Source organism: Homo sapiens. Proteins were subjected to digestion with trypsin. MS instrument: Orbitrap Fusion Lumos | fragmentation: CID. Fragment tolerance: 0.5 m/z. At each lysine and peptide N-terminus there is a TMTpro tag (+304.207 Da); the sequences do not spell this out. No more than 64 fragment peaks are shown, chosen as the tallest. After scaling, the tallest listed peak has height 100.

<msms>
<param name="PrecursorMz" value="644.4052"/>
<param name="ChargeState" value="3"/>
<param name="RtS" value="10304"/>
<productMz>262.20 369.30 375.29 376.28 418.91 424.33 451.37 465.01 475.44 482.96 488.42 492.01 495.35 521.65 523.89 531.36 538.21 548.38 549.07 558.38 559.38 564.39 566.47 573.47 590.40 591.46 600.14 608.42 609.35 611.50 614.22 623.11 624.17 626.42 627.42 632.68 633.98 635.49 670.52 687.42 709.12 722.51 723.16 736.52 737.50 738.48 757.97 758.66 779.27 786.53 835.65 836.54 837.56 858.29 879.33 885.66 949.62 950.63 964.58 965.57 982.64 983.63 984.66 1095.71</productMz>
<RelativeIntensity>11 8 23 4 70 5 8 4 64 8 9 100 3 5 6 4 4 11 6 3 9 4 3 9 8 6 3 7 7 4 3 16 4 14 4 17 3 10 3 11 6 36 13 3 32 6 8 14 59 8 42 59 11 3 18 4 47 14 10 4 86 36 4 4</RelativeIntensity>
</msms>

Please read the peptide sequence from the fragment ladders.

For precursor m/z 644.4052 and charge 3+: neutral mass 1930.194 Da.

Take water plus a proton (19.018) as the start and read the y series from the C-terminus:
y2 262.20: +243.18 = maybe D + Q, or E + N, or G + W, or R + S; order not shown
y3 375.29: +113.09 = L/I
y4 488.42: +113.13 = L/I
y5 559.38: +70.96 = A
y6 687.42: +128.04 = Q
y7 786.53: +99.11 = V
y8 885.66: +99.13 = V
y9 982.64: +96.98 = P
y10 1095.71: +113.07 = L/I
Last y -> MH+ (whole peptide): 835.49 = maybe K(+304.21) + V, after taking off the terminal +304.21; order not shown

b series, N-terminal end first, starting from the mass of a proton (1.007):
b? 590.40: +589.39 = maybe E + R, or V + W, after taking off the terminal +304.21; order not shown
b? 737.50: +147.10 = F
b? 836.54: +99.04 = V
b? 949.62: +113.08 = L/I

Partial sequence: <589.39>FVLPVVQALL<243.18>. Read L as L or I.

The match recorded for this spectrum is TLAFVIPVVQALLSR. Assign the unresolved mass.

589.39 Da is [TMTpro]-TLA, whose residues add up to 589.376.
243.18 Da is SR, whose residues add up to 243.133.
Calculated mass 1930.194 Da; observed 1930.194 Da.

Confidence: 99%
Identified fragments:
262.20 y2
369.30 b4 2+
375.29 y3
376.28 y3 iso1
418.91 b5 2+
475.44 b6 2+
482.96 y9-H2O 2+
488.42 y4
492.01 y9 2+
523.89 b7 2+
548.38 y10 2+
559.38 y5
564.39 b8-H2O 2+
573.47 b8 2+
590.40 b3
623.11 b9 2+
670.52 y6-NH3
687.42 y6
722.51 b11 2+
737.50 b4
738.48 b4 iso1
779.27 b12 2+
786.53 y7
835.65 b13 2+
836.54 b5
837.56 b5 iso1
879.33 b14 2+
885.66 y8
949.62 b6
950.63 b6 iso1
964.58 y9-H2O
982.64 y9
983.63 y9 iso1
1095.71 y10